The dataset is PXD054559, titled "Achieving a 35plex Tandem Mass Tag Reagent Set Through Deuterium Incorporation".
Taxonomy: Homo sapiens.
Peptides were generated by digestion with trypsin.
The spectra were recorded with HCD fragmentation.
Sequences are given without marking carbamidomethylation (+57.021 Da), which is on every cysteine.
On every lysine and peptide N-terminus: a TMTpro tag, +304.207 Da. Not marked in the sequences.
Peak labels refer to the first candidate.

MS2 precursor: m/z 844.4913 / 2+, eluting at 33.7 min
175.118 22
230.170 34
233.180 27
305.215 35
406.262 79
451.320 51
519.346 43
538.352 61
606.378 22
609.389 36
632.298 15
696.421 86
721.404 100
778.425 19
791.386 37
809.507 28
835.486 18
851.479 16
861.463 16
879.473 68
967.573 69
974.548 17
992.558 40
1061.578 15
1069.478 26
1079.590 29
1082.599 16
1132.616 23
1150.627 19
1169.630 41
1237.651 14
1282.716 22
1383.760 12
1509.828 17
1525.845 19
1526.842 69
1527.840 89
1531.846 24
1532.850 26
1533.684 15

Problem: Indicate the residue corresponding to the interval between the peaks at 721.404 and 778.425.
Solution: The observed gap, 57.021, agrees with the residue mass of glycine (G), 57.021.

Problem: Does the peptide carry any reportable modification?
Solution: Modifications to report: none.

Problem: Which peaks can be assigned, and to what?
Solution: 721.40 (b4) | 696.42 (y4) | 406.26 (b1) | 967.57 (y7) | 879.47 (b6) | 538.35 (y2) | 451.32 (y1) | 519.35 (b2) | 1169.63 (y9) | 992.56 (b7) | 609.39 (y3) | 305.22 (whole tag) | 1079.59 (b8) | 809.51 (y5) | 1132.62 (b9-H2O) | 1282.72 (y10) | 606.38 (b3) | 778.43 (b5) | 1150.63 (b9) | 835.49 (precursor-H2O++) | 974.55 (b7-H2O) | 1082.60 (y8) | 861.46 (b6-H2O) | 851.48 (a6) | 1061.58 (b8-H2O) | 1237.65 (b10)

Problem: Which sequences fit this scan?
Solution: TISDGTISASK, probability 0.99

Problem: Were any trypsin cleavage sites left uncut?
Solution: No site was missed.

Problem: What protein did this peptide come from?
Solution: Formin-binding protein 1-like (FNBP1L, Q5T0N5), residues 293 to 303.

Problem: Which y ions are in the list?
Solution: y1, y2, y3, y4, y5, y7, y8, y9 and y10.

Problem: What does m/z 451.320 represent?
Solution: The ion observed at m/z 451.320 is y1. It represents the last residue (K), charge 1+.